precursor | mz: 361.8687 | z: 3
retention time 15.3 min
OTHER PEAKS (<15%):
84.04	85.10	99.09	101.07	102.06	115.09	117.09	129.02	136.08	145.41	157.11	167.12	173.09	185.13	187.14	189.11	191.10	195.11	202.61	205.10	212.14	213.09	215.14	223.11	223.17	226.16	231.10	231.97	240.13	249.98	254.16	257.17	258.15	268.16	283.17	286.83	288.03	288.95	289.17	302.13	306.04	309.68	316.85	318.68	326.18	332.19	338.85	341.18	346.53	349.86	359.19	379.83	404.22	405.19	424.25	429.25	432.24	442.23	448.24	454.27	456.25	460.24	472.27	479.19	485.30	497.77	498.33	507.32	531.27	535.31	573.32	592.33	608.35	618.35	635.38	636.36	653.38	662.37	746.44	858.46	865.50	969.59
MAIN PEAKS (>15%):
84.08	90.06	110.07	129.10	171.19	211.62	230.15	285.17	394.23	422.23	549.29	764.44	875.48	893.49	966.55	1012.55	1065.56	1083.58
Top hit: RQHLTKETA
Match probability: 99%
Competing matches: n/a
Calculated mass: 1082.5833 Da
Intensity explained: 64%
Backbone bonds with an ion: 7 of 8
From protein: Ankyrin repeat domain-containing protein 50 (ANKRD50, Q9ULJ7)
Organism: Homo sapiens
Neutral mass: 1082.584 Da
Order not fixed by the main ion series: R1-Q2
Matched peaks: b3 (422.23) | a3 (394.23) | precursor (1083.58) | b7-H2O (875.48) | immonium H (110.07) | immonium K-NH3 (84.08) | b7 (893.49) | b2 (285.17) | b3²⁺ (211.62) | y1 (90.06) | internal TK (230.15) | b6 (764.44) | y5 (549.29) | y2 (191.10) | immonium E-H2O (84.04) | internal TKE (359.19) | b5 (636.36) | b4 (535.31) | immonium E (102.06) | b6-H2O (746.44) | y4 (448.24) | a4 (507.32) | b3-NH3 (405.19) | b5-H2O²⁺ (309.68) | a7 (865.50) | b5²⁺ (318.68) | b5-H2O (618.35) | internal TKET (460.24) | b3-H2O²⁺ (202.61) | internal KE-H2O (240.13) | internal TKE-H2O (341.18) | b4²⁺ (268.16) | y2-H2O (173.09) | y5-H2O (531.27) | internal LT (215.14) | a2 (257.17) | internal LTKE (472.27) | b8²⁺ (497.77) | y3-H2O (302.13) | internal LT-CO (187.14) | b3-H2O (404.22) | internal TK-H2O (212.14) | internal ET-H2O (213.09) | immonium Q (101.07) | internal KE (258.15) | y6 (662.37) | internal ET (231.10)

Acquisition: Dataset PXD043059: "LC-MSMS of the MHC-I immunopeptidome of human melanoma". Material from Homo sapiens was analysed. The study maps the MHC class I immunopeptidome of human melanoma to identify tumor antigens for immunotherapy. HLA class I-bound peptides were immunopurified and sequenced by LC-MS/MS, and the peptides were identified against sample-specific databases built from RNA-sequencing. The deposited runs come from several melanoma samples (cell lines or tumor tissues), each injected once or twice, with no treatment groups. Digestion protocol: none (no protease). The instrument used was orbitrap.